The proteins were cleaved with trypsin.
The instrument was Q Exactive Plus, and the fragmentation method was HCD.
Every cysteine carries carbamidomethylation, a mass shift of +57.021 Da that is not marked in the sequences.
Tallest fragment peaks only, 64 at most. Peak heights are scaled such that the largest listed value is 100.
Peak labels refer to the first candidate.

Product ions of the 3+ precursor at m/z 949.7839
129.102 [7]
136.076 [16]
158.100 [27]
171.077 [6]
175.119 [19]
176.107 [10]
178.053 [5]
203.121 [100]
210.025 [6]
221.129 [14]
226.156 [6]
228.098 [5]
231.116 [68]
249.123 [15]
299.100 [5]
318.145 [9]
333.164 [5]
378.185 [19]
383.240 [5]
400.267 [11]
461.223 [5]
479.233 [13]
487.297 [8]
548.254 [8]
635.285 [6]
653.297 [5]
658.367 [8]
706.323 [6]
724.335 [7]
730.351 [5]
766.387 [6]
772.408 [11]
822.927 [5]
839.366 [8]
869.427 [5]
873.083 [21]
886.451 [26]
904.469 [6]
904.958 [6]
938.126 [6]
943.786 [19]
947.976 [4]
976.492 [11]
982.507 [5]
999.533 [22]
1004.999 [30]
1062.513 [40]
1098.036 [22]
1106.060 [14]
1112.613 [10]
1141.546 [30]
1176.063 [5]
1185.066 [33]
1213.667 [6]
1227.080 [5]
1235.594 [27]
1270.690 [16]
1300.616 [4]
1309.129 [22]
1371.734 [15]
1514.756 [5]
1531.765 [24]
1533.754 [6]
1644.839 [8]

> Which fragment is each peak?
Imm-Y at 136.076; y1 at 175.119; a2 at 203.121; int(FT-CO) at 221.129; int(PK) at 226.156; b2 at 231.116; int(FT) at 249.123; b3 at 378.185; y3-NH3 at 383.240; y3 at 400.267; b4-H2O at 461.223; b4 at 479.233; y4 at 487.297; b5-H2O at 548.254; b6-H2O at 635.285; b6 at 653.297; y6 at 658.367; b7-H2O at 706.323; b7 at 724.335; y14 2+ at 766.387; y7 at 772.408; y15 2+ at 822.927; b8 at 839.366; y8-NH3 at 869.427; y25 3+ at 873.083; y8 at 886.451; y16 2+ at 904.469; p-H2O 3+ at 943.786; y17 2+ at 947.976; y18 2+ at 976.492; y9-NH3 at 982.507; y9 at 999.533; y19 2+ at 1004.999; y20 2+ at 1062.513; y21 2+ at 1098.036; y10 at 1112.613; y22 2+ at 1141.546; y23-H2O 2+ at 1176.063; y23 2+ at 1185.066; y11 at 1213.667; y24-NH3 2+ at 1227.080; y24 2+ at 1235.594; y12 at 1270.690; y25-NH3 2+ at 1300.616; y25 2+ at 1309.129; y13 at 1371.734; y14-NH3 at 1514.756; y14 at 1531.765; y15 at 1644.839

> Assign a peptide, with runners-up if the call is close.
MVFTSSADGGSYICTGTLLNNGNSPKR (99%)